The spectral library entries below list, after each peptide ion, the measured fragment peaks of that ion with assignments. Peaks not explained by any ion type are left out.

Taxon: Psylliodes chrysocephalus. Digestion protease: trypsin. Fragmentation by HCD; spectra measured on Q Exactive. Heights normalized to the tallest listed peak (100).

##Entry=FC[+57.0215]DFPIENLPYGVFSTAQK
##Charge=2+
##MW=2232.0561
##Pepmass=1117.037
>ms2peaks
183.15 10 [int(PI-CO)]; 211.14 8 [int(PI)]; 276.06 10 [int(C[+57.0215]D)]; 280.11 5 [a2]; 308.11 24 [b2]; 340.19 10 [int(PIE)]; 346.21 6 [y3]; 423.13 80 [b3]; 447.26 7 [y4]; 454.23 14 [int(PIEN)]
534.29 13 [y5]; 542.21 20 [a4]; 564.28 4 [int(PYGVF)]; 567.31 17 [int(PIENL)]; 570.20 11 [b4]; 667.25 6 [b5]; 681.36 24 [y6]; 832.44 14 [y15 2+]; 837.45 16 [y8]; 905.97 4 [y16 2+]
1000.50 5 [y9]; 1079.55 6 [y10-H2O]; 1097.56 100 [y10]; 1136.51 9 [b9]; 1210.65 17 [y11]; 1324.69 17 [y12]; 1453.73 19 [y13]; 1566.81 7 [y14]; 1646.85 5 [y15-NH3]; 1663.87 43 [y15]
P(correct): 99%

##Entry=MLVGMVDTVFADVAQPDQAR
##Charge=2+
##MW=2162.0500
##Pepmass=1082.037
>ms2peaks
175.12 16 [y1]; 201.12 7 [int(TV)]; 217.14 27 [a2]; 245.13 33 [b2]; 288.14 14 [int(VGM)]; 344.20 8 [b3]; 374.21 28 [y3]; 396.22 6 [int(VAQP)]; 401.22 22 [b4]; 504.26 8 [a5]
532.26 26 [b5]; 569.27 7 [y5-NH3]; 586.30 97 [y5]; 631.34 12 [b6]; 714.35 25 [y6]; 746.35 9 [b7]; 785.39 36 [y7]; 829.39 12 [b8-H2O]; 847.41 10 [b8]; 884.46 31 [y8]
928.47 8 [b9-H2O]; 946.47 8 [b9]; 999.49 32 [y9]; 1070.52 43 [y10]; 1217.59 100 [y11]; 1316.66 25 [y12]; 1417.71 25 [y13]; 1532.74 59 [y14]; 1631.80 35 [y15]; 1762.85 6 [y16]
1819.87 17 [y17]
P(correct): 99%